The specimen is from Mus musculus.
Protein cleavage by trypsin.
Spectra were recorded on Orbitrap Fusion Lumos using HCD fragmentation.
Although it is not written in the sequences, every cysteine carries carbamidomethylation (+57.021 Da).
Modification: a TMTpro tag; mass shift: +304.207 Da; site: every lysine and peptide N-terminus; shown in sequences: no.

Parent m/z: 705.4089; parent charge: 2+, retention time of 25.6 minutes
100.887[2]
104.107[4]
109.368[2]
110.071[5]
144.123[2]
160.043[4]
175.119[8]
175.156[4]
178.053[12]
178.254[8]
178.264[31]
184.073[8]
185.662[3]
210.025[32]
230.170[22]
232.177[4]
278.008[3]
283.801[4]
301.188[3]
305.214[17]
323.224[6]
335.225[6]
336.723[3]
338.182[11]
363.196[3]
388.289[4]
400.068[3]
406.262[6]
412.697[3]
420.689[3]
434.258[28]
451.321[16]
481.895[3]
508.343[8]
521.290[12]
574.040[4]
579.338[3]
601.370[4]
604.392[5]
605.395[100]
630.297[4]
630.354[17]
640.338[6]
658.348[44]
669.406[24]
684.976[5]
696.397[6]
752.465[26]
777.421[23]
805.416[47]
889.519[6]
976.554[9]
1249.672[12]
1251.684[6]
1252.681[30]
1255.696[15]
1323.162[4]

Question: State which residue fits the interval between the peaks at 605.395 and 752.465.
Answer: The difference is 147.070, which corresponds to phenylalanine (F), residue mass 147.068.

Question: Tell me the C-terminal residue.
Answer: Lysine, written K.

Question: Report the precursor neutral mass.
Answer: Mass (neutral) 1408.803 Da, computed as (m/z − 1.00728) × 2.

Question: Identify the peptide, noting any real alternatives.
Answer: ESHFPGK
Posterior probability: 99%

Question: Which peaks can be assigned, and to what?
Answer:
| m/z | ion |
|---|---|
| 605.395 | y_3 |
| 805.416 | b_4 |
| 658.348 | b_3 |
| 434.258 | b_1 |
| 752.465 | y_4 |
| 777.421 | a_4 |
| 630.354 | a_3 |
| 305.214 | cleaved tag |
| 451.321 | y_1 |
| 521.290 | b_2 |
| 976.554 | y_6 |
| 508.343 | y_2 |
| 696.397 | precursor-H2O++ |
| 889.519 | y_5 |
| 640.338 | b_3-H2O |
| 406.262 | a_1 |
| 110.071 | immonium H |

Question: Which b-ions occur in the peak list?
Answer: b1, b2, b3 and b4.

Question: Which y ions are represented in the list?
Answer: y1, y2, y3, y4, y5 and y6.

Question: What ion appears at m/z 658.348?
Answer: The peak at m/z 658.348 is the ion b_3, which here means the first 3 residues (ESH), charge 1+.